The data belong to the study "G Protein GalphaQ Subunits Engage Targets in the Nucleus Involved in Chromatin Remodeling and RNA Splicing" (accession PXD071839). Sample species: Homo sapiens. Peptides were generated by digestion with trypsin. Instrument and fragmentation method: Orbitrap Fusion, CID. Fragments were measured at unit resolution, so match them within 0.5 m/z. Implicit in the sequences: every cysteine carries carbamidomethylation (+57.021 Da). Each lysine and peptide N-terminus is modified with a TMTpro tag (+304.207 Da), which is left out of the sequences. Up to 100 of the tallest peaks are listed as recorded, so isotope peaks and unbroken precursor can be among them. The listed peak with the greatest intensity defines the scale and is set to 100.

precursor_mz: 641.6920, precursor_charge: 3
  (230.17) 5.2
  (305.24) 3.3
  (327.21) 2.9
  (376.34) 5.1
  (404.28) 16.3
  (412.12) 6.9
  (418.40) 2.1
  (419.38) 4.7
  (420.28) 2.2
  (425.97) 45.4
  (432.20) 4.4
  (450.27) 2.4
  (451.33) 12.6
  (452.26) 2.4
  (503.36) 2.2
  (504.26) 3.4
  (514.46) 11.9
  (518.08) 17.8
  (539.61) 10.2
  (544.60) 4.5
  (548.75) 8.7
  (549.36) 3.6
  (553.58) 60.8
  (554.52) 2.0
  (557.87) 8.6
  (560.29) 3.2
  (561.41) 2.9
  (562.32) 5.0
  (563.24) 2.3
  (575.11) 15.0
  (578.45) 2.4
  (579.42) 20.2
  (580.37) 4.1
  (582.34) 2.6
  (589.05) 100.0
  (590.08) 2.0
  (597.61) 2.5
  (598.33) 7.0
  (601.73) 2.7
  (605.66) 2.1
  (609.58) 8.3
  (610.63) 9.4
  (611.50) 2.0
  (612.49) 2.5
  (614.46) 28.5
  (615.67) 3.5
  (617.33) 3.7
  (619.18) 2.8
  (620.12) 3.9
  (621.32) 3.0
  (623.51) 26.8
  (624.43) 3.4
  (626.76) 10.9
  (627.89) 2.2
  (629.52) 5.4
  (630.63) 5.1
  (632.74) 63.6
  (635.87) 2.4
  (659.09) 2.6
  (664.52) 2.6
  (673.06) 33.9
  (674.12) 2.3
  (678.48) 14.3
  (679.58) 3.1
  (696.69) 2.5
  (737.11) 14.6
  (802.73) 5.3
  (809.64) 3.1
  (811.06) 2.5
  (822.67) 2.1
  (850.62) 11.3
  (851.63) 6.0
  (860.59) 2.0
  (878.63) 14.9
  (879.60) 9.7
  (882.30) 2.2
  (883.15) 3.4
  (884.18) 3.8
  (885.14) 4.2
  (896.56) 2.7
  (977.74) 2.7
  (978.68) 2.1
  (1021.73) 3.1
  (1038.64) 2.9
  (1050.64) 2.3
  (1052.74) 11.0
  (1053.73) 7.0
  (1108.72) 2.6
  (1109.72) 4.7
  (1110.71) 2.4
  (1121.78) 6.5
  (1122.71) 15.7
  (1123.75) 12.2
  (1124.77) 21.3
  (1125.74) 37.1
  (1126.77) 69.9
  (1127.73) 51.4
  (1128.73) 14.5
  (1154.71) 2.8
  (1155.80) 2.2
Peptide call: HVTEQQSMVQK
Est. probability: 95%
PTMs: only the fixed ones | Theoretical neutral mass: 1922.0541 Da | Error: +0.0 ppm | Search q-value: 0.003 | Source protein: Histone-lysine N-methyltransferase 2C (KMT2C, Q8NEZ4) | Protein's organism: Homo sapiens | Observed mass: 1922.054 Da | Order not shown by the fragments: H1-Q6
Assignments:
mz,ion
451.33,y1
579.42,y2
678.48,y3
809.64,y4
896.56,y5
514.46,b6^2
557.87,b7^2
623.51,b8^2
673.06,b9^2
737.11,b10^2
548.75,b7-H2O^2
614.46,a3 or b8-H2O^2
452.26,y1 isotope
580.37,y2 isotope
679.58,y3 isotope